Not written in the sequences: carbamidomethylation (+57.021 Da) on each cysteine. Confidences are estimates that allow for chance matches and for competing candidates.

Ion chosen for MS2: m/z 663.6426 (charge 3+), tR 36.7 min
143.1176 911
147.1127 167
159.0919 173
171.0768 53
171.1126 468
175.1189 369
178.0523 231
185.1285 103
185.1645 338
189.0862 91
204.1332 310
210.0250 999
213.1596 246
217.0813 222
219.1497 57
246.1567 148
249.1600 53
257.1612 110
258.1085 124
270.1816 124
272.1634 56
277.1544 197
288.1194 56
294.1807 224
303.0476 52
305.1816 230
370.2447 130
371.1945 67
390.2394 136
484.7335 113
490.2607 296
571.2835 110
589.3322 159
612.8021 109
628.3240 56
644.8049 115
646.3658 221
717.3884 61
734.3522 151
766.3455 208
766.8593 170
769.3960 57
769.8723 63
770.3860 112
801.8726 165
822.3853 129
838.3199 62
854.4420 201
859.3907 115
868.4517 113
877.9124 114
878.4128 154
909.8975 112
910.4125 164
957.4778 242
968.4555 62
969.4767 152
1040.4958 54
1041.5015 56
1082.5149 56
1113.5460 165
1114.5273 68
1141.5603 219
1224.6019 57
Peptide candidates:
- AVTDAGWM(ox)TADHQVGQTGK: 99%
PTMs: oxidation on M8; Chemical formula: C83H129N25O30S; Calculated mass: 1987.9058 Da; Precursor error: +0.1 ppm; Precursor neutral mass: 1987.906 Da
Ions assigned:
147.11 y1
204.13 y2
305.18 y3
490.26 y5
589.33 y6
717.39 y7
854.44 y8
969.48 y9
1040.50 y10
1141.56 y11
571.28 y11^2
644.80 y12^2
766.35 y14^2
801.87 y15^2
859.39 y16^2
909.90 y17^2
171.11 b2
272.16 b3
1224.60 y12-CH4SO
612.80 y12-CH4SO^2
734.35 y14-CH4SO^2
769.87 y15-CH4SO^2
877.91 y17-CH4SO^2
143.12 a2
288.12 int TDA
159.09 imm. W
878.41 y17-CH4SO^2 isotope
1041.50 y10 isotope

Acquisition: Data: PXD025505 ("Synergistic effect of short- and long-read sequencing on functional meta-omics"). Recorded for this sample: organism: human gut metagenome; material: feces; clinical group: healthy; extract: protein fraction from sequential DNA/RNA/protein extraction, in-gel tryptic digest. Proteins were digested with trypsin. Instrument for these spectra: Q Exactive HF.